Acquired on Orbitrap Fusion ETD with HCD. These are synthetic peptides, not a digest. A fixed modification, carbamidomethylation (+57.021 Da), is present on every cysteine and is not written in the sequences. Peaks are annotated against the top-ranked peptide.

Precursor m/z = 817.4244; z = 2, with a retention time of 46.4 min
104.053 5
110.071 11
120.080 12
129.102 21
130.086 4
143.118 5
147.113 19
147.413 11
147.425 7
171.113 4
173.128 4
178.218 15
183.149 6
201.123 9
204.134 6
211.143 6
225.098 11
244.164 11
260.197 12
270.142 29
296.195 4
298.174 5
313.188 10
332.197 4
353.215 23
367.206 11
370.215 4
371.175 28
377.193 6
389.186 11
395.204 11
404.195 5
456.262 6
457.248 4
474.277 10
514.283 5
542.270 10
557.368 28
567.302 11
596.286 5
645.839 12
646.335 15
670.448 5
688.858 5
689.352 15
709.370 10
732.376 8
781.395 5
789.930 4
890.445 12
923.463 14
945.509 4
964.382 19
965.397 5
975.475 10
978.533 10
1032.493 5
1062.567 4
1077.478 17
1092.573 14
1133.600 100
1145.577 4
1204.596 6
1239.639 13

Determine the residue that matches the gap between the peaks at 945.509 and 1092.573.
Here the gap is 147.064, a match for phenylalanine (F) with its residue mass of 147.068.

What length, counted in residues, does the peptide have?
14 residues long.

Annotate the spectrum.
  147.11 y1
  260.20 y2
  557.37 y5
  670.45 y6
  945.51 y8
  1092.57 y9
  1239.64 y10
  688.86 y11^2
  732.38 y12^2
  171.11 b2
  395.20 b4
  542.27 b5
  689.35 b6
  964.38 b8
  1077.48 b9
  129.10 y1-H2O
  130.09 y1-NH3
  377.19 b4-H2O
  143.12 a2
  367.21 a4
  514.28 a5
  298.17 int IPS
  110.07 H immonium
  120.08 F immonium
  965.40 b8 13C

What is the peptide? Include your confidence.
AVSHFFCDIPSLLK [99%]

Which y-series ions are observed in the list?
y1, y2, y5, y6, y8, y9, y10, y11 and y12.

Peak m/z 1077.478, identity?
Ion b9 is the peak at m/z 1077.478: the first 9 residues (AVSHFFCDI), charge 1+.